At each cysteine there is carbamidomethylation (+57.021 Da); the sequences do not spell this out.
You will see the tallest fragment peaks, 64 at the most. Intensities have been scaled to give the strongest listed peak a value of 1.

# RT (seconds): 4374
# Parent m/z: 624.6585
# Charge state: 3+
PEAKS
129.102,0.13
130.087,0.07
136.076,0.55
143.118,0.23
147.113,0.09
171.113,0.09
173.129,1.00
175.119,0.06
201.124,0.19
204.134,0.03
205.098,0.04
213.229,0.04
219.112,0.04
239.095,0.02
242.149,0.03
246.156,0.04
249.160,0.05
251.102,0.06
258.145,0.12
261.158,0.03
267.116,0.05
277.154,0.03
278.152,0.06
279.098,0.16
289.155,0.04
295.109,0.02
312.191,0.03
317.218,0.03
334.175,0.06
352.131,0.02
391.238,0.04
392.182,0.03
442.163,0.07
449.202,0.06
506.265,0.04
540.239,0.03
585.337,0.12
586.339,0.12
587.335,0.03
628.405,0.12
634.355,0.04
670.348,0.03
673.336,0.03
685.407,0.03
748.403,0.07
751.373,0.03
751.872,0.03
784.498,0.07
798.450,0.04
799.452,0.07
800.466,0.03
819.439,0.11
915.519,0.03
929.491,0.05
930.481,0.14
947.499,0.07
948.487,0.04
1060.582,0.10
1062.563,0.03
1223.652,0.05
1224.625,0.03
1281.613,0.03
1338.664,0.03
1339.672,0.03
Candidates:
  SIGIYDYLQANKDLMK	0.99
Modified residues: none
Elemental formula: C84H134N20O26S
Calculated mass: 1870.9499 Da
Intensity explained: 71%
Backbone bonds with an ion: 14 of 15
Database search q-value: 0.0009
From protein: Cytochrome c oxidase subunit 5A, mitochondrial (DPMN_114715, A0A9D4KLI5)
Location: 34-49
Neutral mass: 1870.954 Da
Cleavage: one end was not made by the enzyme
Residues whose order the peaks leave open: S1-I2
Peak annotations:
y1-H2O: 129.102
y1-NH3: 130.087
imm. Y: 136.076
int IG-CO: 143.118
y1: 147.113
int IG: 171.113
a2: 173.129
b2: 201.124
int LQ: 242.149
int IY-CO: 249.160
int YD-CO: 251.102
b3: 258.145
int IY: 277.154
y2: 278.152
int YD: 279.098
int GIY: 334.175
y3: 391.238
int IYD: 392.182
int YDY: 442.163
int GIYD: 449.202
y4: 506.265
y5: 634.355
y6: 748.403
y12²⁺: 751.373
y12²⁺ 13C: 751.872
y7: 819.439
y8-H2O: 929.491
y8: 947.499
y9: 1060.582
y10: 1223.652
y11: 1338.664
y11 13C: 1339.672

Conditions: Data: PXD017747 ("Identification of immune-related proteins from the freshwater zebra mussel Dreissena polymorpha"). Taxonomy: Dreissena polymorpha. Peptides were generated by digestion with trypsin. The mass spectrometer was Q Exactive HF.